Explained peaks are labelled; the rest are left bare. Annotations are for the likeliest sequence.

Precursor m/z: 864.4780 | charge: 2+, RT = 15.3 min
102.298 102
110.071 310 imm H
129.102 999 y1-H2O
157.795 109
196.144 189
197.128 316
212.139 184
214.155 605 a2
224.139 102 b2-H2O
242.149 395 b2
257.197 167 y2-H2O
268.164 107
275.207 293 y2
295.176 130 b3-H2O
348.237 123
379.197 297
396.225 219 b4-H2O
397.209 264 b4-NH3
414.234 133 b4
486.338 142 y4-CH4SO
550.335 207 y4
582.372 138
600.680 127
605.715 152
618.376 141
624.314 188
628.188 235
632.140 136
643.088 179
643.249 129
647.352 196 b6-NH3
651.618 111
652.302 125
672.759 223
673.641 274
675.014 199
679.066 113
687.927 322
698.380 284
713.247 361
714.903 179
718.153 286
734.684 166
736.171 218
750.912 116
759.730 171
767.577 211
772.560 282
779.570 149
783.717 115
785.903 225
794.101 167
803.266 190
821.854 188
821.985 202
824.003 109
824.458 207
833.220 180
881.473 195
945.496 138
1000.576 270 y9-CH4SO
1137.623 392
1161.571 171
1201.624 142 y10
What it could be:
1. QIATLHAQVTDM(ox)KKK, probability 90%
Modifications: oxidation on M12 | Molecular formula: C74H130N22O23S | Monoisotopic mass: 1726.9400 Da | Error: +0.8 ppm | Share of listed intensity explained: 33% | Cleavages seen: 5 of 14 | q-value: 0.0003 | Taxon: Mus musculus | Residues the ladder does not order: Q1-I2, A3-T4, H6-D11, M12-K13

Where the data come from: The analysed material came from Mus musculus. Peptides were produced with trypsin as the protease. Instrument: Q Exactive HF; fragmentation: HCD.